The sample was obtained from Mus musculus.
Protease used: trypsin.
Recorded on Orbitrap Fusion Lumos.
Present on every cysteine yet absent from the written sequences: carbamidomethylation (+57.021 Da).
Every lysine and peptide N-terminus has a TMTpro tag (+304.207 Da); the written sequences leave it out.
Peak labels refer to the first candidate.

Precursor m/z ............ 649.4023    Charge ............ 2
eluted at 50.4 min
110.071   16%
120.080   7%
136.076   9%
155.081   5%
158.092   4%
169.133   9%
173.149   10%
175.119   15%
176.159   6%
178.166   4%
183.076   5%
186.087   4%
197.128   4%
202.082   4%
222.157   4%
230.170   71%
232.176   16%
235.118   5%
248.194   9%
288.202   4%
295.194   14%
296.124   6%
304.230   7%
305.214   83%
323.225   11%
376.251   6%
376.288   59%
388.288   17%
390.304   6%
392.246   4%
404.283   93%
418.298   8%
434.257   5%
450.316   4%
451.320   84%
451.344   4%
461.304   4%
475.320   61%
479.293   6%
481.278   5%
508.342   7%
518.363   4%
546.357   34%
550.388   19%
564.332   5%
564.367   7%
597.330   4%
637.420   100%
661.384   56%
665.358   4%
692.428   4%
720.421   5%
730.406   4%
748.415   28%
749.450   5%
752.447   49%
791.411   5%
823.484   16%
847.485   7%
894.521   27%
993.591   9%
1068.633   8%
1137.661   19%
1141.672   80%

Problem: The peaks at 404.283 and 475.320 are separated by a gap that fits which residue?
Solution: Gap of 71.037 observed, consistent with residue mass 71.037 for alanine (A).

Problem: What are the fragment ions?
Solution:
cleaved tag: 305.214
a1: 376.288
b1: 404.283
y1: 451.320
b2: 475.320
a3: 518.363
b3: 546.357
y2: 550.388
y3: 637.420
b4: 661.384
a5: 720.421
b5-H2O: 730.406
b5: 748.415
y4: 752.447
y5: 823.484
b6: 847.485
y6: 894.521

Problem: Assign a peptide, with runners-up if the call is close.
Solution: VAAN[+0.9840]SVK, probability 0.99